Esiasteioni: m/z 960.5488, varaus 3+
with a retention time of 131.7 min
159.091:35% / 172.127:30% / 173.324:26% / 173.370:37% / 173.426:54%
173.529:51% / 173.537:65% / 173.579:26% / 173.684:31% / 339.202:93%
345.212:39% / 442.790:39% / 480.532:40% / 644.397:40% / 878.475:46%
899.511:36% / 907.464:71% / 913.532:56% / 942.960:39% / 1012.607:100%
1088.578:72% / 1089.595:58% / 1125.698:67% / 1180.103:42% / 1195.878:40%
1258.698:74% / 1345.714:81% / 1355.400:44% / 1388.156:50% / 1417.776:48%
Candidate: ILLSQTTGVVIPLQASGLEDISLVSTPK [probable]
Modifications: none; Molecular formula: C129H223N31O42; Matched intensity: 41%; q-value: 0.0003
Annotation: 339.202 internal PLQ; 345.212 y3; 644.397 y6; 913.532 b9; 1012.607 b10; 1088.578 y10; 1125.698 b11; 1258.698 y12; 1345.714 y13

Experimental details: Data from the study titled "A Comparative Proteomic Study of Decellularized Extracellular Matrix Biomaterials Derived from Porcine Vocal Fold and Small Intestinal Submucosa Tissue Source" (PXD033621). The sample originates from Sus scrofa. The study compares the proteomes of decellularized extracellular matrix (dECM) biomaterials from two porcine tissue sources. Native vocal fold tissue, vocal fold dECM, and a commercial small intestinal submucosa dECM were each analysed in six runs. The peptides result from digestion with trypsin. Source instrument: Orbitrap Fusion.